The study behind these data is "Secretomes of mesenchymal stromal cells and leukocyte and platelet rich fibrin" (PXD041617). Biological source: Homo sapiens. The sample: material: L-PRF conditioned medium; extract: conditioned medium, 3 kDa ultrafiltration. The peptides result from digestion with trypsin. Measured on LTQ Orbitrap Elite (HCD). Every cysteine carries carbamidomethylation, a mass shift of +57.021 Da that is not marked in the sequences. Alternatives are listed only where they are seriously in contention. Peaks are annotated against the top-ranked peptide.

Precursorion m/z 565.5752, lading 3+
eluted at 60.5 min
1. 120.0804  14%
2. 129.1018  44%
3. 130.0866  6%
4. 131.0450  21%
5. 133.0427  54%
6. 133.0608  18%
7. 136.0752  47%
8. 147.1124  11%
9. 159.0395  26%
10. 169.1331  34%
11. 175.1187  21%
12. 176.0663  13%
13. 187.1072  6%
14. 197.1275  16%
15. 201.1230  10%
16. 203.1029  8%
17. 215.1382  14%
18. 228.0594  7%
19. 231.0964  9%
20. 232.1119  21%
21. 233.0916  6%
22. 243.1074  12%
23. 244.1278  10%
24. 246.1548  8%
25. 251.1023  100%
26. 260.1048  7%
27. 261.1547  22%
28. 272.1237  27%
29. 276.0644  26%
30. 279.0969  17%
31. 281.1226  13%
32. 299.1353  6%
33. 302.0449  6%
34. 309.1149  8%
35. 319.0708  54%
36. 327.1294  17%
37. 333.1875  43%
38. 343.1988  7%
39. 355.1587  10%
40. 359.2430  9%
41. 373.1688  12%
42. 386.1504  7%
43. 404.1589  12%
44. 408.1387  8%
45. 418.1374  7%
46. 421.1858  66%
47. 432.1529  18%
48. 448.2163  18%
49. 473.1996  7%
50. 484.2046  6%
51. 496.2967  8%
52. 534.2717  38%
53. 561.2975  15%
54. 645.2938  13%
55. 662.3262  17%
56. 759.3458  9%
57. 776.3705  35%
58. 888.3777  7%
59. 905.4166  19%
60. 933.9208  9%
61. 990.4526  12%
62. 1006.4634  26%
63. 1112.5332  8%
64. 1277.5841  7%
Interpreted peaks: 129.1018 is y1-H2O | 130.0866 is y1-NH3 | 131.0450 is a1 | 133.0427 is immonium C(cam) | 147.1124 is y1 | 159.0395 is b1 | 244.1278 is y2-NH3 | 261.1547 is y2 | 272.1237 is int(VGD) | 319.0708 is b2 | 373.1688 is int(GDVT) | 404.1589 is y3-NH3 | 418.1374 is b3 | 421.1858 is y3 | 432.1529 is int(CVGD) | 473.1996 is int(TENQ) | 534.2717 is y4 | 645.2938 is y5-NH3 | 662.3262 is y5 | 759.3458 is y6-NH3 | 776.3705 is y6 | 888.3777 is y7-NH3 | 905.4166 is y7 | 1006.4634 is y8 | 1277.5841 is y11
Best candidate: (carb)-DCVGDVTENQICNK
Confidence: high
Formula: C65H107N21O28S2
Share of listed intensity explained: 48%
Organism: Homo sapiens
Precursor neutral mass: 1693.704 Da